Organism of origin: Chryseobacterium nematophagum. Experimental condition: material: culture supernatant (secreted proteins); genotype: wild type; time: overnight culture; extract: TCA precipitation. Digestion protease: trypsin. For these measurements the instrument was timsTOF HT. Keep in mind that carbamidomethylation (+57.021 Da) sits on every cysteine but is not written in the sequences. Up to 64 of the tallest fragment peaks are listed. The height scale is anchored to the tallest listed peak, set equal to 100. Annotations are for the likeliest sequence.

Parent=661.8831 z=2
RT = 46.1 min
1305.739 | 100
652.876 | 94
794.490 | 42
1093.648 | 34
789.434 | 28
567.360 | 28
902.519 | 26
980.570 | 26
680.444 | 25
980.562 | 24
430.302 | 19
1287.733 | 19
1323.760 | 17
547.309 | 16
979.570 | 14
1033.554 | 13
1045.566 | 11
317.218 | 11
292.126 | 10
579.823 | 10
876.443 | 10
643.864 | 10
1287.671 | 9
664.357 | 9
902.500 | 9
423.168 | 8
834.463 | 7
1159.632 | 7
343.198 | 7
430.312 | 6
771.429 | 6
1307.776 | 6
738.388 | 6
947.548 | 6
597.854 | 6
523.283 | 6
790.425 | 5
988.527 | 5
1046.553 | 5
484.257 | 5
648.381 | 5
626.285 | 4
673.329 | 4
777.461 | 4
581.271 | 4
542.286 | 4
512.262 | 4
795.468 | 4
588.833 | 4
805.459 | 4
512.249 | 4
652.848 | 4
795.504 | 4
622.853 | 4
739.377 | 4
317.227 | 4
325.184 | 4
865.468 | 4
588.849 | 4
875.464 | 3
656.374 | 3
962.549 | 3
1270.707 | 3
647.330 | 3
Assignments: [(317.218, "y3"), (430.302, "y4"), (567.360, "y5"), (680.444, "y6"), (794.490, "y7"), (980.570, "y8"), (1093.648, "y9"), (597.854, "y10 2+"), (343.198, "b3"), (588.833, "b10 2+"), (777.461, "y7-NH3"), (588.849, "y10-H2O 2+"), (325.184, "b3-H2O"), (512.249, "b4-NH3"), (626.285, "b5-NH3"), (738.388, "b6-H2O"), (739.377, "b6-NH3"), (875.464, "b7-H2O"), (876.443, "b7-NH3"), (988.527, "b8-H2O"), (1045.566, "b9-H2O"), (1046.553, "b9-NH3"), (523.283, "b9-H2O 2+"), (1159.632, "b10-NH3"), (579.823, "b10-H2O 2+"), (652.876, "precursor-H2O 2+")]
Candidates:
1) QTLWNLHLGIK (high)
Calculated monoisotopic mass: 1321.7507 Da | Precursor error: +0.7 ppm | Bonds covered: 9 of 10 | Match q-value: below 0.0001
Looks chimeric with: GAYMIEIGEITK (2+), giving b4 423.168, y5 547.309, y7 789.434, y8 902.519, y9 1033.554